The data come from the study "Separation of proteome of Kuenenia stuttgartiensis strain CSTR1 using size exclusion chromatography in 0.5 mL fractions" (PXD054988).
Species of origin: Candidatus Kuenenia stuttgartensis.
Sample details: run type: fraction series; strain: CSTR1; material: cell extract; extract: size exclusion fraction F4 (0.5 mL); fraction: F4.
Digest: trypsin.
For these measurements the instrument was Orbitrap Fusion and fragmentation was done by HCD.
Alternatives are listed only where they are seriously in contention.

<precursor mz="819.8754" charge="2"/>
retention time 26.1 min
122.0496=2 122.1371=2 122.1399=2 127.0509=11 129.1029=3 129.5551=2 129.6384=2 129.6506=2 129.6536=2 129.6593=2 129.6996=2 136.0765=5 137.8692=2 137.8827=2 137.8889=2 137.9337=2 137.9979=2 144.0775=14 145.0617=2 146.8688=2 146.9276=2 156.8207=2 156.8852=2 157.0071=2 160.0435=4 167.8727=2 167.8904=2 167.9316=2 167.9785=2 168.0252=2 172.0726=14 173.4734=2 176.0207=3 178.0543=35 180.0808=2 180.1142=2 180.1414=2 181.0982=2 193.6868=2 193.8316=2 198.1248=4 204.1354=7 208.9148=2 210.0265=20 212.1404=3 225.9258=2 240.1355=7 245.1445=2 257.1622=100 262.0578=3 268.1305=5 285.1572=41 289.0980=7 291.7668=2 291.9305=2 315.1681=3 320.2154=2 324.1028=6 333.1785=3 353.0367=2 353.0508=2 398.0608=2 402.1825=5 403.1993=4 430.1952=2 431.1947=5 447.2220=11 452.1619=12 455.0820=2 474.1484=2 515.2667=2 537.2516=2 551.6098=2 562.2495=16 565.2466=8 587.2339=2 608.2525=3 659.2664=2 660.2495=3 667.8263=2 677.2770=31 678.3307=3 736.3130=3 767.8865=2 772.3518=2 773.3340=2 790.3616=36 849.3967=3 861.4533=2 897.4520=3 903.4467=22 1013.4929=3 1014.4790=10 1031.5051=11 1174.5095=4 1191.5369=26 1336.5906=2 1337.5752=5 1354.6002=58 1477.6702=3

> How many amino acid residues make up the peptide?
13 residues long.

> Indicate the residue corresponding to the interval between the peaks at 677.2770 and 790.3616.
Gap 113.0846: leucine or isoleucine (L/I), residue mass 113.0841.

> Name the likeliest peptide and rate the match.
(+57.02)-NIYC(+57.02)QIIDDNEGK, 85%; or none of these, 15%

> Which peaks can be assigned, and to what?
204.1354: y(2) +GK
333.1785: y(3) +E
447.2220: y(4) +N
562.2495: y(5) +D
677.2770: y(6) +D
790.3616: y(7) +I
903.4467: y(8) +I
1031.5051: y(9) +Q
1191.5369: y(10) +C(+57.02)
1354.6002: y(11) +Y
172.0726: b(1) +(+57.02)-N
285.1572: b(2) +I
608.2525: b(4) +YC(+57.02)
736.3130: b(5) +Q
849.3967: b(6) +I
129.1029: y(1)-H2O
315.1681: y(3)-H2O
430.1952: y(4)-NH3
659.2664: y(6)-H2O
660.2495: y(6)-NH3
772.3518: y(7)-H2O
773.3340: y(7)-NH3
1013.4929: y(9)-H2O
1014.4790: y(9)-NH3
1336.5906: y(11)-H2O
1337.5752: y(11)-NH3
268.1305: b(2)-NH3
431.1947: b(3)-NH3
144.0775: a(1)
257.1622: a(2)
289.0980: int(C(+57.02)Q)
324.1028: int(YC(+57.02))
402.1825: int(C(+57.02)QI)
452.1619: int(YC(+57.02)Q)
474.1484: int(DDNE)
515.2667: int(C(+57.02)QII)
565.2466: int(IYC(+57.02)Q)
136.0765: Y immonium

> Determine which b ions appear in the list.
b1, b2, b4, b5 and b6.

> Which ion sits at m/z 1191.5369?
The ion y(10) accounts for m/z 1191.5369: the last 10 residues (CQIIDDNEGK), charge 1+.

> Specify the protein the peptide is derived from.
Large ribosomal subunit protein uL18 (rplR, Q1Q160, Kuenenia stuttgartiensis), residues 39 to 51.

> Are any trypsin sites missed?
No missed sites.